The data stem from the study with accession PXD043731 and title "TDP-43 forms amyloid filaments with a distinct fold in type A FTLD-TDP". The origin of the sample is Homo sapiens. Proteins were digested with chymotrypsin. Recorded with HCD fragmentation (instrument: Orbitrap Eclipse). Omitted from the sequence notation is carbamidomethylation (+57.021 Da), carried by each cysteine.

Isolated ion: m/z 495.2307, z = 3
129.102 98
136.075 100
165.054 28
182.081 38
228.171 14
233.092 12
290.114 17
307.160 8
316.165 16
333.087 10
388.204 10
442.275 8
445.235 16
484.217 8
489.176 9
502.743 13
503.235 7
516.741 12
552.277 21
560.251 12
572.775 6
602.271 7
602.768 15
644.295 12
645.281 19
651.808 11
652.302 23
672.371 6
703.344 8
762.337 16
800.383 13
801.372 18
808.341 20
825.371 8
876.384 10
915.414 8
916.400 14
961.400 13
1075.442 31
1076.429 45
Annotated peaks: 182.081 [y1], 825.371 [y7], 228.171 [b2], 388.204 [b3], 503.235 [b4], 560.251 [b5], 516.741 [b9²⁺], 651.808 [b12²⁺], 808.341 [y7-NH3], 333.087 [internal CDG], 136.075 [imm. Y]
Putative peptide: VKCDGVGRCVGNY [0.99]
Molecular formula: C60H98N20O20S2
Calculated monoisotopic mass: 1482.6708 Da
Error: -0.3 ppm
Protein's organism: Homo sapiens
Neutral mass: 1482.670 Da
Order taken from the database: V1-K2, G7-C9, V10-N12